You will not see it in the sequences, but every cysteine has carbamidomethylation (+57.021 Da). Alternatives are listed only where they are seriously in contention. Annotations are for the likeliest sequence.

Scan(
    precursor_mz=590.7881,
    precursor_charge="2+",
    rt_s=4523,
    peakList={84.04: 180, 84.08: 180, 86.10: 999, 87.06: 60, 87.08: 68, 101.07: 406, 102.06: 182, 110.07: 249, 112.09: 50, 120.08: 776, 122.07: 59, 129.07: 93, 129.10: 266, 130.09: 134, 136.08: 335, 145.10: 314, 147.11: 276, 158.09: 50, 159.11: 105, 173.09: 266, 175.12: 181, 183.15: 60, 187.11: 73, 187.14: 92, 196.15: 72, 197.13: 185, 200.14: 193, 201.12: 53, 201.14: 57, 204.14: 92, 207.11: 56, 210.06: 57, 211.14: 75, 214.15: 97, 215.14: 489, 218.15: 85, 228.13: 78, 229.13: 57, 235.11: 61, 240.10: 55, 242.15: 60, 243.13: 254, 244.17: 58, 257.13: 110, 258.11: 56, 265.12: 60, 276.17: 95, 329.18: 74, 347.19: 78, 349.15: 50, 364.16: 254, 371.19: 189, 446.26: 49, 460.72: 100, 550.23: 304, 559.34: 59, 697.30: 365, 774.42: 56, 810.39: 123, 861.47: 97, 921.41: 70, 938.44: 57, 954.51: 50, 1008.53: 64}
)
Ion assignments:
y1 +K 147.11
y2 +G 204.14
y3 +C 364.16
y5 +GE 550.23
y6 +F 697.30
y6^2+ 349.15
y7 +I 810.39
y8 +Q 938.44
b2 +LE 243.13
b3 +Q 371.19
y1-H2O 129.10
y1-NH3 130.09
y2-NH3 187.11
y8-NH3 921.41
y8-H2O^2+ 460.72
a2 215.14
internal-QI-CO 214.15
internal-EQ-H2O 240.10
internal-QI 242.15
internal-EQ 258.11
immonium E-H2O 84.04
immonium K-NH3 84.08
immonium L/I 86.10
immonium Q 101.07
immonium E 102.06
immonium F 120.08
Rank 1: LEQIFGECGK
Probability correct: 0.99
Other contenders: nothing close
Mods: only the fixed ones | Elemental formula: C51H81N13O17S | Theoretical neutral mass: 1179.5594 Da | Explained intensity: 61% | Backbone bonds with an ion: 7 of 9 | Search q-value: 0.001 | Observed mass: 1179.562 Da | Stretches of unproven order: L1-E2, G6-E7

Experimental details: The study's record names Caenorhabditis elegans and Homo sapiens. For digestion, trypsin was used. The mass spectrometer used was Q Exactive HF, with HCD as the fragmentation method.